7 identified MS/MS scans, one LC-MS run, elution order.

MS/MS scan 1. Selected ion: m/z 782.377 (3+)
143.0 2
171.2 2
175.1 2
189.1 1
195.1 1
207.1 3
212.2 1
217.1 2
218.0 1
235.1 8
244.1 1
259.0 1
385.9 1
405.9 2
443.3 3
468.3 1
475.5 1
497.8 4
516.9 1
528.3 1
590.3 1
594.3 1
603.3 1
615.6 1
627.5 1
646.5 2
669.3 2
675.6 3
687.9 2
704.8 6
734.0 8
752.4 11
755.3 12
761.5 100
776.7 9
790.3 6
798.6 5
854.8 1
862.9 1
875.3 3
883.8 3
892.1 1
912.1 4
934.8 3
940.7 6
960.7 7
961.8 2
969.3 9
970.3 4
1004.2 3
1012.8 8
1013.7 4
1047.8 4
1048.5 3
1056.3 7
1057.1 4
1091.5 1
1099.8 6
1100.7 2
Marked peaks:
ion	m/z
y1 +R	175.1
y5	443.3
y16++	798.6
y18++ +GI	883.8
y19++ +G	912.1
y20++ +G	940.7
y21++ +G	969.3
y22++ +S	1012.8
y23++ +S	1056.3
y24++ +S	1099.8
b2 +M(ox)S	235.1
b2-H2O	217.1
b23-H2O++	1048.5
a2	207.1
precursor-H2O+++	776.7
Candidate peptides:
#1 M(ox)SSSGGGGIGFGSPRPSPNRPGGGR (prob. 99%)
Molecular formula: C95H153N35O33S | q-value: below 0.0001 | Stretches of unproven order: G8-I9, G10-R20, P21-G24

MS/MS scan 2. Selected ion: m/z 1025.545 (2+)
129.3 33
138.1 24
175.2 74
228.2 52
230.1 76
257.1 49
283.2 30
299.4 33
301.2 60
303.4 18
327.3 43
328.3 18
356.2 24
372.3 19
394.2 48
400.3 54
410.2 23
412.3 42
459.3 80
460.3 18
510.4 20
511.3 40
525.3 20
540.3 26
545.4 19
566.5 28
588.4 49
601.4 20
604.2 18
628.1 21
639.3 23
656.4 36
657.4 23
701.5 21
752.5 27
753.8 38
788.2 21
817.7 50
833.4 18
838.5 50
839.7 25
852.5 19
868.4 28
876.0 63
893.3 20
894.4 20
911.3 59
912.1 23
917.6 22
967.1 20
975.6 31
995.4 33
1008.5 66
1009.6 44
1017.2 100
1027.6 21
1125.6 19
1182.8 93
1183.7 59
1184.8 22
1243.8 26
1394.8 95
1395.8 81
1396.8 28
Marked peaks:
ion	m/z
y1 +R	175.2
y2 +K	303.4
y4 +GV	459.3
y5 +E	588.4
y6 +I	701.5
y7 +H	838.5
y9 +TW	1125.6
y10 +G	1182.8
y12 +PD	1394.8
y15++ +VQQ	876.0
y16++ +A	911.3
b2 +TK	230.1
b3 +A	301.2
b4 +V	400.3
b6 +QQ	656.4
b8 +PD	868.4
b3-H2O	283.2
b5-H2O	510.4
b5-NH3	511.3
b6-NH3	639.3
b10-H2O	1008.5
a4	372.3
y4 13C	460.3
y7 13C	839.7
b10-H2O 13C	1009.6
y10 13C	1183.7
y12 13C	1395.8
Candidate peptides:
#1 TKAVQQPDGTWHIEGVKR (prob. 99%)
Molecular formula: C90H144N28O27 | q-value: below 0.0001 | Stretches of unproven order: T1-K2, P7-D8, T10-W11, G15-V16

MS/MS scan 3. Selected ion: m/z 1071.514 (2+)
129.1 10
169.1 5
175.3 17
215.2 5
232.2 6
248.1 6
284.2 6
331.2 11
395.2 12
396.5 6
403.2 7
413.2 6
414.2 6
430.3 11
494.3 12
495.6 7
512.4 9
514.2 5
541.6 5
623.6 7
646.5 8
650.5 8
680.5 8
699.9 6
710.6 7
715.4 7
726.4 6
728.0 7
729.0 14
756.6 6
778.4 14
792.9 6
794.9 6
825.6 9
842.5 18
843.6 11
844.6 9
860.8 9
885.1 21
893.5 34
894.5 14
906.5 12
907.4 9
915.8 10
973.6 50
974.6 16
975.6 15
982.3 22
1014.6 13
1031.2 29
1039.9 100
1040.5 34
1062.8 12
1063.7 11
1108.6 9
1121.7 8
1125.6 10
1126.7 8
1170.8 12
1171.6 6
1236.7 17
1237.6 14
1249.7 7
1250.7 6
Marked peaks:
ion	m/z
y2 +TK	248.1
y3 +M(ox)	395.2
y4 +V	494.3
y8	906.5
y10 +SK	1121.7
y11 +Q	1249.7
b3 +DMR	403.2
b6 +FEV	778.4
b7 +D	893.5
b9 +QS	1108.6
b10 +K	1236.7
y1-H2O	129.1
precursor-H2O++	1062.8
b7 13C	894.5
b10 13C	1237.6
y11 13C	1250.7
Candidate peptides:
#1 DMRFEVDQSKPVSEVM(ox)TK (prob. 90%)
Molecular formula: C90H148N24O32S2 | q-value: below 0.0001 | Stretches of unproven order: D1-R3, F4-V6, P11-E14, T17-K18

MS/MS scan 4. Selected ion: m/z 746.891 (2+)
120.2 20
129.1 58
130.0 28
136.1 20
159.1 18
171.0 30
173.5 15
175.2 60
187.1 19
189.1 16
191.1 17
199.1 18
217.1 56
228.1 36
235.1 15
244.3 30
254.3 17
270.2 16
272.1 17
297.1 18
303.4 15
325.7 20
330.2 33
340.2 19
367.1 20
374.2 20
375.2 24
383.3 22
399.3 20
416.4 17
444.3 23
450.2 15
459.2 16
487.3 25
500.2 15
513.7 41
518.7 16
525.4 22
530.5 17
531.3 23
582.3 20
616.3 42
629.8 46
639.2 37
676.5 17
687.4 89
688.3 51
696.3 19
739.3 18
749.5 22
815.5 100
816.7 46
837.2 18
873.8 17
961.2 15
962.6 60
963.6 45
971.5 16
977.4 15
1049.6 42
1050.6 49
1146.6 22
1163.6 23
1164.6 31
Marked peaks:
ion	m/z
y1 +R	175.2
y3 +AQ	374.2
y4 +L	487.3
y5 +E	616.3
y6 +A	687.4
y7 +K	815.5
y8 +F	962.6
y9 +S	1049.6
y9++	525.4
y10 +N	1163.6
y10++	582.3
y11++ +L	639.2
y12++ +D	696.3
b2 +TD	217.1
b3 +L	330.2
b4 +N	444.3
b5 +S	531.3
y10-NH3	1146.6
b2-H2O	199.1
a2	189.1
imm. F	120.2
y6 13C	688.3
y8 13C	963.6
Candidate peptides:
#1 TDLNSFKAELAQR (prob. 99%)
Molecular formula: C64H105N19O22 | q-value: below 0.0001 | Stretches of unproven order: A11-Q12

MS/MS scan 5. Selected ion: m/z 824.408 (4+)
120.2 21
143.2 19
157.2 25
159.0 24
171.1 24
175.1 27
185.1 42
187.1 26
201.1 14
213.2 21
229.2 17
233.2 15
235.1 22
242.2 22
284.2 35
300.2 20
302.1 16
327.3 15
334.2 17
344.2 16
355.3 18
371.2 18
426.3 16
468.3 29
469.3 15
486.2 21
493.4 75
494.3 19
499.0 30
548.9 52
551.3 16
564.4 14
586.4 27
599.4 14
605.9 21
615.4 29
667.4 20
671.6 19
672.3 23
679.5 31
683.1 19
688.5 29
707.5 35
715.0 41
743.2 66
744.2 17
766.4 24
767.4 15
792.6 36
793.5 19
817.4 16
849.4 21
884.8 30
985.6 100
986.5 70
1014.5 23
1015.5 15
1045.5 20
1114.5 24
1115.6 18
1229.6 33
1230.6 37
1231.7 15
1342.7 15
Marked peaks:
ion	m/z
y1 +R	175.1
y4 +NYV	551.3
y5 +H	688.5
y6 +E	817.4
y8 +PA	985.6
y8++	493.4
y9 +E	1114.5
y10 +D	1229.6
y10++	615.4
y11 +L	1342.7
y12++ +A	707.5
y13++ +A	743.2
y14++ +V	792.6
y16++ +AL	884.8
b2 +DA	187.1
b3 +F	334.2
b6 +PHV	667.4
b7 +V	766.4
b9 +TM(ox)	1014.5
b10++ +L	564.4
b12++ +DD	679.5
b13++ +A	715.0
y1-H2O	157.2
b24-H2O++	1230.6
a2	159.0
b8-H2O or y15++	849.4
imm. F	120.2
b7 13C	767.4
y8 13C	986.5
b9 13C	1015.5
y9 13C	1115.6
Candidate peptides:
#1 DAFPHVVTM(ox)LDDAVALVAALDEPAEHNYVR (prob. 99%)
Molecular formula: C146H224N38O47S | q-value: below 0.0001 | Stretches of unproven order: D1-A2, P4-V6, T8-M9, A15-L16, P23-A24, N27-V29

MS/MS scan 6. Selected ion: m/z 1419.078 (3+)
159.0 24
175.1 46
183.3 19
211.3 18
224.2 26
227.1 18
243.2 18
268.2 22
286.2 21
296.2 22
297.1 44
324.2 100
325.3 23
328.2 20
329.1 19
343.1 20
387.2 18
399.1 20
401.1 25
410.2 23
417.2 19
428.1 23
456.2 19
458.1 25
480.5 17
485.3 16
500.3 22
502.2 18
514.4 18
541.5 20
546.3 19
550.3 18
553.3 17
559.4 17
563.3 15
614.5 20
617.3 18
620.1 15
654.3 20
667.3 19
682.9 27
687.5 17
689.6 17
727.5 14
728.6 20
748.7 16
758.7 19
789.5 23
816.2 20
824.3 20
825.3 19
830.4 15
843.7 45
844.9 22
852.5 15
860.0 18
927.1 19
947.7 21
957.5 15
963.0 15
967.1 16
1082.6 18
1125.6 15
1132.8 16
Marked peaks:
ion	m/z
y1 +R	175.1
y7	727.5
y9++ +HY	514.4
y15++	843.7
b2 +WH	324.2
b3++ +P	211.3
b4 +E	550.3
b14++	789.5
y3-NH3	328.2
a2	296.2
imm. W	159.0
Candidate peptides:
#1 WHPEVTAEQVDALTAALSQLPAQIPVLVSYHYGPDLGLR (prob. 90%)
Molecular formula: C195H300N50O57 | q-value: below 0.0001 | Stretches of unproven order: W1-H2, V5-T14, A15-I24, P25-Y30, H31-Y32, G33-L38

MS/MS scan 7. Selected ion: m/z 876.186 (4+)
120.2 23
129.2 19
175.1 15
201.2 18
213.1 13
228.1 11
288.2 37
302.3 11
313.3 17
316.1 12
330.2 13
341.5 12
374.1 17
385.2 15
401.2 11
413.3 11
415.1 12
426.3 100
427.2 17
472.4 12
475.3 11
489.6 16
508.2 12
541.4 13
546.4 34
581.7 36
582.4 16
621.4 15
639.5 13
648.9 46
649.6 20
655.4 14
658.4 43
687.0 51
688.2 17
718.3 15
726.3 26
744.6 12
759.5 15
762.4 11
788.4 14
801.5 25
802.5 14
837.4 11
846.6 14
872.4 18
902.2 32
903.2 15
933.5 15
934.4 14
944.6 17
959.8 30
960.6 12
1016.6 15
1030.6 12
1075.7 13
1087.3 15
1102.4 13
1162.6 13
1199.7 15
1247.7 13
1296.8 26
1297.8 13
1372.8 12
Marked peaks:
ion	m/z
y1 +R	175.1
y2 +L	288.2
y6	658.4
y7 +T	759.5
y13	1372.8
y13++	687.0
y14++ +D	744.6
y17++ +IDS	902.2
y18++ +D	959.8
b3 +LGG	228.1
b4 +I	341.5
y3-H2O	385.2
a4	313.3
y9 or b10	944.6
imm. F	120.2
Candidate peptides:
#1 LGGIVGTAFQIADDIIDIDSDPDESGKTPGTDLR (prob. 90%)
Molecular formula: C150H241N39O57 | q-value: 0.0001 | Stretches of unproven order: L1-G3, V5-I16, I18-S20, P22-K27, P29-D32

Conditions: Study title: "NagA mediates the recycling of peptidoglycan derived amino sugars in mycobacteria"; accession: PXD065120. Sample origin: Mycolicibacterium smegmatis. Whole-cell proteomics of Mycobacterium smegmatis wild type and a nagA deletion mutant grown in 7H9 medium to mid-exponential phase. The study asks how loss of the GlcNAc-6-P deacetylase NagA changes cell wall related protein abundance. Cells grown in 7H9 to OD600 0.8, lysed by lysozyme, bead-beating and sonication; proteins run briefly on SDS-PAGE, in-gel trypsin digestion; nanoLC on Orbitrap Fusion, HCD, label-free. Recorded for this sample: material: whole cells; medium: Middlebrook 7H9; time: mid-exponential phase (OD600 0.8); genotype: wild type. Protease: trypsin. The spectra were recorded on Orbitrap Fusion. Fragment m/z values are accurate only to about 0.5.